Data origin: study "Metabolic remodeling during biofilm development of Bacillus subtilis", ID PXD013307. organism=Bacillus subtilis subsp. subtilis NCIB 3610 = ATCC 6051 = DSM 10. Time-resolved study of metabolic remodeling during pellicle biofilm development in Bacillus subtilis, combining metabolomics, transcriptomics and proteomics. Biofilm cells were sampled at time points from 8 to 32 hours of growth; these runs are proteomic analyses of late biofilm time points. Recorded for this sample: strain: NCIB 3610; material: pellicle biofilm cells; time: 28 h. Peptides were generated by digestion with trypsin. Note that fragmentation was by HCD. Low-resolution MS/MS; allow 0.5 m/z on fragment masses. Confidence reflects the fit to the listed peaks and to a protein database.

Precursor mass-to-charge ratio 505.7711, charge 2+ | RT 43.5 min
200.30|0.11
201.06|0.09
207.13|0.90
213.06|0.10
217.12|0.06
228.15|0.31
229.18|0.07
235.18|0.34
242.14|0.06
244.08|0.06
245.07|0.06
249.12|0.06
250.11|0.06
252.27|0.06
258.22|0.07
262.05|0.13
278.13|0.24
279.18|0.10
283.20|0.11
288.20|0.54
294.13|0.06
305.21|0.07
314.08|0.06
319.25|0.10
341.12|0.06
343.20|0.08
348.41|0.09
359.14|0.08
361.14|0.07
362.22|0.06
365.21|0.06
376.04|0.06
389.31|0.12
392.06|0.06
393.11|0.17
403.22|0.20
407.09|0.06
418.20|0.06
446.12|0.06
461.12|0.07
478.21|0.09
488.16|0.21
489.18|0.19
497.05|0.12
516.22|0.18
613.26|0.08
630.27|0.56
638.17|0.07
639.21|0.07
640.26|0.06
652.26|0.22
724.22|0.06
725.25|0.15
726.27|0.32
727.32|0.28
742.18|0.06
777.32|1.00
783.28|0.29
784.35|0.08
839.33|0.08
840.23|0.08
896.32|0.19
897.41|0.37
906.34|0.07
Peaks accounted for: y3 +TAK 319.25, y5 2+ +FV 283.20, y6 +S 652.26, y7 +M 783.28, y8 +L 896.32, b2 +NL 228.15, b3 +M 359.14, b4 +S 446.12, b3-H2O 341.12, y7 13C 784.35
Shortlist: {"NLMSFVTAK": "very likely, 90%"}
Mass error: +1.0 ppm
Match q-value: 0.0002
Protein match: Aerobic glycerol-3-phosphate dehydrogenase (glpD, P18158)
Residues: 423-431
Measured neutral mass: 1009.528 Da
Stretches of unproven order: F5-V6, T7-K9